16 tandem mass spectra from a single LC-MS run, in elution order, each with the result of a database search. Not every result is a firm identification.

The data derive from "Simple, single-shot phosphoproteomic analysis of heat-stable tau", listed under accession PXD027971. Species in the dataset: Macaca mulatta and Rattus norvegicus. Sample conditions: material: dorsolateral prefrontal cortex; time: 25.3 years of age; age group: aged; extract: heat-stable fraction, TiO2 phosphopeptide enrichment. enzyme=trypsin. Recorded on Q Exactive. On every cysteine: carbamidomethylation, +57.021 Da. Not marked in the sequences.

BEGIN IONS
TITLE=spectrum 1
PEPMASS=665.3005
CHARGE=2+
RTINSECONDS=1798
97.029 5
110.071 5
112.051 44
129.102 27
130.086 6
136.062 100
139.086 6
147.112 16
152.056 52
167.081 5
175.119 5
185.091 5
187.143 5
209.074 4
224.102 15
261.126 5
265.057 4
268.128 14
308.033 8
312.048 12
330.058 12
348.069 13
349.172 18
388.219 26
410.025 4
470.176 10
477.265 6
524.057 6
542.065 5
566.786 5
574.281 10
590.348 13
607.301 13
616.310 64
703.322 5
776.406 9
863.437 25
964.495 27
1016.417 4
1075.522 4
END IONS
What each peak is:
y1: 147.112
y3: 349.172
y4: 477.265
y5: 590.348
y7: 776.406
y8: 863.437
y9: 964.495
b2: 265.057
y1-H2O: 129.102
y1-NH3: 130.086
b2-H3PO4: 167.081
b3-H3PO4: 268.128
parent-H3PO4^2: 616.310
Potential peptides:
  S(+79.97)PTTSADLKSDK - probable, 95%

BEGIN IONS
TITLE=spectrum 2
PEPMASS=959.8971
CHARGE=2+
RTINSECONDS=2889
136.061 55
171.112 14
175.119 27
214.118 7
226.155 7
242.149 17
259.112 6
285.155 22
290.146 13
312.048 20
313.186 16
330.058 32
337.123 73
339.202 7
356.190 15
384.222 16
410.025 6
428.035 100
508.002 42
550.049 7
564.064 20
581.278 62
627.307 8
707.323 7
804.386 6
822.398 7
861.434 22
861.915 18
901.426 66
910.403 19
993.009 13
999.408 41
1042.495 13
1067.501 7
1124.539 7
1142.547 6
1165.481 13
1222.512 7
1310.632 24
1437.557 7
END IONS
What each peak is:
y1: 175.119
y2: 290.146
y5: 581.278
y9: 999.408
b2: 171.112
b3: 242.149
b4: 313.186
b5: 384.222
y7-H3PO4: 707.323
y9-H3PO4: 901.426
y11-H3PO4: 1165.481
internal AAA: 214.118
internal AAAA: 285.155
Potential peptides:
  VAAAAAGSGPS(+79.97)PPGS(+79.97)PGHDR - confident, 98%

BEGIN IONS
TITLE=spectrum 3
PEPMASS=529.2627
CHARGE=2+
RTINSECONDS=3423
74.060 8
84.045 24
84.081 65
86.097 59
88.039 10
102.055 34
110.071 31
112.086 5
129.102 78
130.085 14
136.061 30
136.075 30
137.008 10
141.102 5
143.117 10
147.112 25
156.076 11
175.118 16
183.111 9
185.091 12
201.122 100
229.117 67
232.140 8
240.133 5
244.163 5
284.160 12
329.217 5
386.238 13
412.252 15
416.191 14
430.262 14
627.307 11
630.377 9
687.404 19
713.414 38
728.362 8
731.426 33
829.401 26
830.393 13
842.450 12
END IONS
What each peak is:
y1: 147.112
y5: 627.307
y6: 728.362
y7: 829.401
b2: 229.117
y1-H2O: 129.102
y1-NH3: 130.085
y3-H3PO4: 329.217
y4-H3PO4: 430.262
y6-H3PO4: 630.377
y7-H3PO4: 731.426
a2: 201.122
immonium T: 74.060
immonium E-H2O: 84.045
immonium K-NH3: 84.081
immonium L/I: 86.097
immonium E: 102.055
Potential peptides:
  VETTVTS(+79.97)LK - probable, 90%
  VETTVT(+79.97)SLK - unlikely, 10%

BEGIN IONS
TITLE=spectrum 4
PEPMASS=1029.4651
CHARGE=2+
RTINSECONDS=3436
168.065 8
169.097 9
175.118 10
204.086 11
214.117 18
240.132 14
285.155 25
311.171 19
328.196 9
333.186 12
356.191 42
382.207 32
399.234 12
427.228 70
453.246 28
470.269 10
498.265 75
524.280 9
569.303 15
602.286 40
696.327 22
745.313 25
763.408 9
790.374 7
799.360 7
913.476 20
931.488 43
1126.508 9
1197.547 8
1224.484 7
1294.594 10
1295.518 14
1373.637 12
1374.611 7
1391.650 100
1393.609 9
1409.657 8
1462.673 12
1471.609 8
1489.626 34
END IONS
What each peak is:
y1: 175.118
y3: 333.186
y6: 602.286
y12: 1224.484
y13: 1295.518
y15: 1489.626
y15^2: 745.313
b3: 214.117
b4: 285.155
b5: 356.191
b6: 427.228
b7: 498.265
b8: 569.303
b10: 763.408
b12: 931.488
y9-H3PO4: 799.360
y12-H3PO4: 1126.508
y13-H3PO4: 1197.547
y14-H3PO4: 1294.594
y15-H3PO4: 1391.650
y15-H2O: 1471.609
y15-H3PO4^2: 696.327
y16-H3PO4: 1462.673
a5: 328.196
a6: 399.234
a7: 470.269
internal AP: 169.097
internal AAP: 240.132
internal AAAP: 311.171
Potential peptides:
  AAAAAAAAPPAPTEGAS(+79.97)PGDSAR - confident, 98%

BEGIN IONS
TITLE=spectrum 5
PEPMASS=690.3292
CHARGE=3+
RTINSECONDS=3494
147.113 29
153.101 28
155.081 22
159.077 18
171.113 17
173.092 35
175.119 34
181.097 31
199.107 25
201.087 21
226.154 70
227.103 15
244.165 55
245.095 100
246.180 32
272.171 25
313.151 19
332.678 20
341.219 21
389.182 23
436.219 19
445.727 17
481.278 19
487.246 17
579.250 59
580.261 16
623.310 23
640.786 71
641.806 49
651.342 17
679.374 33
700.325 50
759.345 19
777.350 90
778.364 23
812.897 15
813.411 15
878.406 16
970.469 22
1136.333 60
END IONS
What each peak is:
y1: 147.113
y2: 244.165
y5: 579.250
y7: 777.350
y7^2: 389.182
y8: 878.406
y13^2: 700.325
y15^2: 812.897
b2: 201.087
y2-H2O: 226.154
y5-H3PO4: 481.278
y7-H3PO4: 679.374
y7-H2O: 759.345
y13-H3PO4^2: 651.342
a2: 173.092
Potential peptides:
  AEPM(+15.99)PKPPPETTPTPGT(+79.97)PK - probable, 90%

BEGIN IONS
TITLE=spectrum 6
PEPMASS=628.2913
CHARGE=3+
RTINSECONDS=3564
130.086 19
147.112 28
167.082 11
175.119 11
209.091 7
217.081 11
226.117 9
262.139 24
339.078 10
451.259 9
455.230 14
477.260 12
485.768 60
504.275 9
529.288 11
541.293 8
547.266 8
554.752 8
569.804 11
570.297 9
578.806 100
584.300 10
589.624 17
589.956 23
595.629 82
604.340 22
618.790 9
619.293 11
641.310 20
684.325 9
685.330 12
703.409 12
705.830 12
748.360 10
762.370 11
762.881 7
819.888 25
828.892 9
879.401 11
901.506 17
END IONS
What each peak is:
y1: 147.112
y2: 262.139
y4: 504.275
y5: 619.293
y1-NH3: 130.086
b8-H3PO4^2: 455.230
b11-H3PO4^2: 641.310
b12-H3PO4^2: 705.830
b13-H3PO4^2: 762.370
b14-H3PO4^2: 819.888
parent-H3PO4^3: 595.629
Potential peptides:
  VRRPSES(+79.97)DKEDELDK - possible, 55%
  VRRPS(+79.97)ESDKEDELDK - unlikely, 35%

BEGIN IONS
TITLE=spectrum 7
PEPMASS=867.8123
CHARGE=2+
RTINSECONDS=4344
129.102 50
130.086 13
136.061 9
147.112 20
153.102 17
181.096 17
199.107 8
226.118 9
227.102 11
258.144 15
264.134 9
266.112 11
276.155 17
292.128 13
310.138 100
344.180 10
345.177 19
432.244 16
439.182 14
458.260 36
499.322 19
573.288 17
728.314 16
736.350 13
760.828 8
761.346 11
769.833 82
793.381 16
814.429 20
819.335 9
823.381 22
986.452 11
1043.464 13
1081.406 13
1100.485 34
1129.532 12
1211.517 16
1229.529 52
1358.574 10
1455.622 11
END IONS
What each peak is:
y1: 147.112
y2: 276.155
y1-H2O: 129.102
y1-NH3: 130.086
y2-H2O: 258.144
y3-H3PO4: 345.177
y4-H3PO4: 458.260
y5-H3PO4: 573.288
y6-H3PO4: 736.350
y7-H3PO4: 823.381
y8-H3PO4: 986.452
y9-H3PO4: 1043.464
y10-H3PO4: 1100.485
y11-H3PO4: 1229.529
y12-H3PO4: 1358.574
y13-H3PO4: 1455.622
y13-H3PO4^2: 728.314
b2-H3PO4: 181.096
b3-H3PO4: 310.138
b4-H3PO4: 439.182
b10-H3PO4: 1081.406
internal PE-CO: 199.107
internal PE: 227.102
Potential peptides:
  T(+79.97)PEEGGYSYDIS(+79.97)EK - confident, 99%

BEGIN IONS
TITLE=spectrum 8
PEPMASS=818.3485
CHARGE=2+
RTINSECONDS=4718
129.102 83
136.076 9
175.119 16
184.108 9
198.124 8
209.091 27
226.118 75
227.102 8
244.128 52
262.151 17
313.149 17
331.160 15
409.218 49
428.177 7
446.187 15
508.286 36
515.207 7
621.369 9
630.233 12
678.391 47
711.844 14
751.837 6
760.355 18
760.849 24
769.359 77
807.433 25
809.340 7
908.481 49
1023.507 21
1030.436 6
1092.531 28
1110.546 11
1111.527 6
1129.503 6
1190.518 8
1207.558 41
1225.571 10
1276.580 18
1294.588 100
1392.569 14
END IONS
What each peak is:
y1: 175.119
y2: 262.151
y3: 409.218
y4: 508.286
y5: 621.369
y6: 678.391
y7: 807.433
y8: 908.481
y9: 1023.507
y12: 1392.569
b2: 244.128
b3: 331.160
b4: 446.187
y10-H3PO4: 1092.531
y11-H3PO4: 1207.558
y12-H3PO4: 1294.588
y13-H3PO4^2: 711.844
b2-H2O: 226.118
b2-NH3: 227.102
b3-H2O: 313.149
b4-H2O: 428.177
b5-H3PO4: 515.207
b6-H3PO4: 630.233
b10-H3PO4: 1030.436
b11-H3PO4: 1129.503
parent-H3PO4^2: 769.359
parent-H2O^2: 809.340
Potential peptides:
  DKSDS(+79.97)DTEGLVFSR - confident, 99%

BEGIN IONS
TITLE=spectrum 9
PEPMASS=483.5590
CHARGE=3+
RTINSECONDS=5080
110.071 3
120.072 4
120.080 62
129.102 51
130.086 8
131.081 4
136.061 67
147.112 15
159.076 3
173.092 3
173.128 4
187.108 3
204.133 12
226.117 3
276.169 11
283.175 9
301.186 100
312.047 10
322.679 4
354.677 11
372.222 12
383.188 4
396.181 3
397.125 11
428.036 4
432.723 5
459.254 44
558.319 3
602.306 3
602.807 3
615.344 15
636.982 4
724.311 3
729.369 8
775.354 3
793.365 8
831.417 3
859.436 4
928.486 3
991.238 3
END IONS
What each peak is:
y1: 147.112
y2: 204.133
y3: 301.186
y4: 372.222
y5: 459.254
y6: 558.319
y7: 615.344
b2: 276.169
y1-H2O: 129.102
y1-NH3: 130.086
y2-NH3: 187.108
y3-H2O: 283.175
y10-H3PO4: 928.486
y12-H3PO4^2: 602.306
b7-H3PO4: 793.365
internal SA-CO: 131.081
internal SA: 159.076
internal APG: 226.117
immonium F: 120.080
y12-H3PO4^2 13C: 602.807
Potential peptides:
  FKM(+15.99)PS(+79.97)FGVSAPGK - confident, 99%

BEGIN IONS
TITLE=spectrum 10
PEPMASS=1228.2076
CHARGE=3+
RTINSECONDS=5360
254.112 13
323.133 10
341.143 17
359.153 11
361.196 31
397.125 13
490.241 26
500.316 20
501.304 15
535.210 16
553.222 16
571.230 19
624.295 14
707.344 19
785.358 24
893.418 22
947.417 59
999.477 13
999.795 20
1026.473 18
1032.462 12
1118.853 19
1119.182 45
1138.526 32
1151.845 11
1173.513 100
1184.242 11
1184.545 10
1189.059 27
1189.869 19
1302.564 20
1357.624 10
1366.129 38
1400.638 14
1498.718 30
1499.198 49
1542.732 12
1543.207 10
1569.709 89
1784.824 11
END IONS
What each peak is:
y2: 361.196
y3: 490.241
y8: 947.417
y10: 1173.513
y11: 1302.564
y14: 1569.709
y16: 1784.824
y20^2: 1138.526
y21^2: 1189.059
y24^2: 1366.129
b8: 785.358
y24-NH3^2: 1357.624
y25-H3PO4^2: 1400.638
b6-H2O: 571.230
internal QET-H2O: 341.143
internal QET: 359.153
internal PQHESK: 707.344
Potential peptides:
  ETPSSSPVS(+79.97)PQETPQHESKPGLEPEPSSADEWR - unlikely, 35%
  ETPSSS(+79.97)PVSPQETPQHESKPGLEPEPSSADEWR - unlikely, 25%
  ET(+79.97)PSSSPVSPQETPQHESKPGLEPEPSSADEWR - unlikely, 10%
  ETPSS(+79.97)SPVSPQETPQHESKPGLEPEPSSADEWR - unlikely, 5%

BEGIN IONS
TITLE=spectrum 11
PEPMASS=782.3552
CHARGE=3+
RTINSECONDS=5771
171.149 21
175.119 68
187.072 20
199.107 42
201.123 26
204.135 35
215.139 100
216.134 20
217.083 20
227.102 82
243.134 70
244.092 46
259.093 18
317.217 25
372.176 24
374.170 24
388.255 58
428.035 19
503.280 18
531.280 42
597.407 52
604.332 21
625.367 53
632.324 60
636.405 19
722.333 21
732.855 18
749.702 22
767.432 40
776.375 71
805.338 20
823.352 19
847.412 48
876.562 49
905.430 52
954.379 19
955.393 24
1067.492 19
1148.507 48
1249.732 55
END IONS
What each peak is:
y2: 204.135
y3: 317.217
y6: 632.324
y8: 847.412
b2: 243.134
b3: 372.176
y19-H3PO4^2: 1067.492
a2: 215.139
Potential peptides:
  IEEIKT(+79.97)PDSFEESQGEEIGK - possible, 60%
  IEEIKTPDS(+79.97)FEESQGEEIGK - unlikely, 30%

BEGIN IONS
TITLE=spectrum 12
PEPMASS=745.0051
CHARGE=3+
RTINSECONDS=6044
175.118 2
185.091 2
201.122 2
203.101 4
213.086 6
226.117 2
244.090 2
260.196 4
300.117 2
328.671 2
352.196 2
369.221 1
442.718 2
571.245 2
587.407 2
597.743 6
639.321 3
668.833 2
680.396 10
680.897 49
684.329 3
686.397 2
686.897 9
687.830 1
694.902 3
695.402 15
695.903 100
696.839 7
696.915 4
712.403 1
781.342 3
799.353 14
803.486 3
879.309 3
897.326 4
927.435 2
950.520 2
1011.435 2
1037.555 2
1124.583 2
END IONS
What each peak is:
y2: 260.196
y5: 587.407
y7: 803.486
y8: 950.520
y9: 1037.555
y10: 1124.583
y12^2: 668.833
b7: 897.326
b5-H3PO4: 571.245
b6-H3PO4: 684.329
b7-H3PO4: 799.353
b7-H2O: 879.309
b9-H3PO4: 1011.435
Potential peptides:
  ERSES(+79.97)LDPDSSM(+15.99)DTTLILK - possible, 55%
  ERS(+79.97)ESLDPDSSM(+15.99)DTTLILK - possible, 45%

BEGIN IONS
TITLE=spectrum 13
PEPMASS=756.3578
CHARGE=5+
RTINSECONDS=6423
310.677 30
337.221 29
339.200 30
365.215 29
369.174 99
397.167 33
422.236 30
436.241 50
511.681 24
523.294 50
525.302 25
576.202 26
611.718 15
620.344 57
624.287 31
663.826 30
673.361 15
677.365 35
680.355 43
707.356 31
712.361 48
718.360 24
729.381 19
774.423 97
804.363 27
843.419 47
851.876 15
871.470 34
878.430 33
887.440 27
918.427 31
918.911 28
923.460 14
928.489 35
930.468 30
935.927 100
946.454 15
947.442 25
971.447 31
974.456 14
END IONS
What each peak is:
y5: 523.294
y6: 620.344
y6^2: 310.677
y7: 677.365
y8: 774.423
y9: 871.470
y9^2: 436.241
y10: 928.489
y14^2: 663.826
y15^2: 712.361
y15-CH4SO^2: 680.355
b3-H2O: 339.200
b5-H3PO4: 525.302
b9-H3PO4: 971.447
internal PGPL: 365.215
internal PGPLG: 422.236
Potential peptides:
  EKVVS(+79.97)PPAT(+79.97)PDNPADSPAPGPLGPPGPM(+15.99)GPPGPPGPPR - likely, 65%
  EKVVS(+79.97)PPATPDNPADS(+79.97)PAPGPLGPPGPM(+15.99)GPPGPPGPPR - unlikely, 20%

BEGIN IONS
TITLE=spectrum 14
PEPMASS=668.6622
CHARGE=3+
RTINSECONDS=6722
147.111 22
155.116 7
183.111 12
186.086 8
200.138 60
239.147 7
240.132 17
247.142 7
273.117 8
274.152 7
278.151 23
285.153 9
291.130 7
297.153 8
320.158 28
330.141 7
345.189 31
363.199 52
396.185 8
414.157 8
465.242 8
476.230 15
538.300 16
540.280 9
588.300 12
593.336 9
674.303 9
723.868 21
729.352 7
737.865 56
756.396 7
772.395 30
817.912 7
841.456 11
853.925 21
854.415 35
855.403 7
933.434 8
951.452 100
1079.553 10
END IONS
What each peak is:
y1: 147.111
y2: 278.151
y4: 538.300
y9: 951.452
y9^2: 476.230
y10: 1079.553
y10^2: 540.280
b2: 200.138
b3: 363.199
y9-H2O: 933.434
y14-H3PO4^2: 723.868
y15-H3PO4^2: 772.395
y16-H3PO4^2: 853.925
b2-NH3: 183.111
b3-H2O: 345.189
internal GQ: 186.086
internal PGGSD: 414.157
Potential peptides:
  AKYPS(+79.97)LGQKPGGSDFLMK - confident, 99%

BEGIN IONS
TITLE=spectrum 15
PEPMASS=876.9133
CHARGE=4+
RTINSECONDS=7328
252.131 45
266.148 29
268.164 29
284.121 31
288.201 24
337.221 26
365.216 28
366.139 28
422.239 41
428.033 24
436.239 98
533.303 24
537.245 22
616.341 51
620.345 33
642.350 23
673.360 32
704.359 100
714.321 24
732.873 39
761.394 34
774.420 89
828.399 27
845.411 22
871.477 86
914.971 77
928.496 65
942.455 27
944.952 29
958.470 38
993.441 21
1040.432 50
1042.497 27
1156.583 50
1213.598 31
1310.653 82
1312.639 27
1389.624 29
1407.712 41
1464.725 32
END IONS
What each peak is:
y6: 620.345
y8: 774.420
y9: 871.477
y9^2: 436.239
y10: 928.496
y12: 1156.583
y13: 1213.598
y14: 1310.653
y15: 1407.712
y15^2: 704.359
y16: 1464.725
y16^2: 732.873
y20^2: 914.971
b3: 366.139
y11-NH3: 1042.497
b3-H3PO4: 268.164
b4-H3PO4: 365.216
b6-H3PO4: 533.303
b7-H3PO4: 714.321
b10-H3PO4: 1040.432
internal PGP: 252.131
internal PPA: 266.148
internal PAD: 284.121
internal PGPLG: 422.239
internal PPGPMG: 537.245
Potential peptides:
  VVS(+79.97)PPAT(+79.97)PDNPADSPAPGPLGPPGPMGPPGPPGPPR - likely, 75%
  VVS(+79.97)PPATPDNPADS(+79.97)PAPGPLGPPGPMGPPGPPGPPR - unlikely, 15%

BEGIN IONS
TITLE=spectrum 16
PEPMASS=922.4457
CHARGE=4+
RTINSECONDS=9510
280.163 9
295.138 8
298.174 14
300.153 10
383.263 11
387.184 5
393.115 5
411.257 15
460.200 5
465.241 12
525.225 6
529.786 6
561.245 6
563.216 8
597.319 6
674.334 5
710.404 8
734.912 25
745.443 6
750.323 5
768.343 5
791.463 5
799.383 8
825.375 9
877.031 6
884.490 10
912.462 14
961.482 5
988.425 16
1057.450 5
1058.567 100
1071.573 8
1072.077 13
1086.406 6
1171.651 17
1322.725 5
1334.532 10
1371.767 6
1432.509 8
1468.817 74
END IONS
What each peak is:
y6: 745.443
y9: 1058.567
y9^2: 529.786
y10: 1171.651
y12: 1371.767
y13: 1468.817
y13^2: 734.912
y16^2: 884.490
y20^2: 1071.573
b3: 393.115
b5: 563.216
b10: 1086.406
b14: 1432.509
b3-H3PO4: 295.138
b5-H3PO4: 465.241
b8-H3PO4: 768.343
b9-H3PO4: 825.375
b10-H3PO4: 988.425
b14-H3PO4: 1334.532
internal IPS-H2O: 280.163
internal IPS: 298.174
internal LGE: 300.153
internal SLGE: 387.184
internal IPSL: 411.257
y20^2 13C: 1072.077
Potential peptides:
  S(+79.97)PQGLSDTGYSSDGISSSLGEIPSLIPTDEKDILK - probable, 90%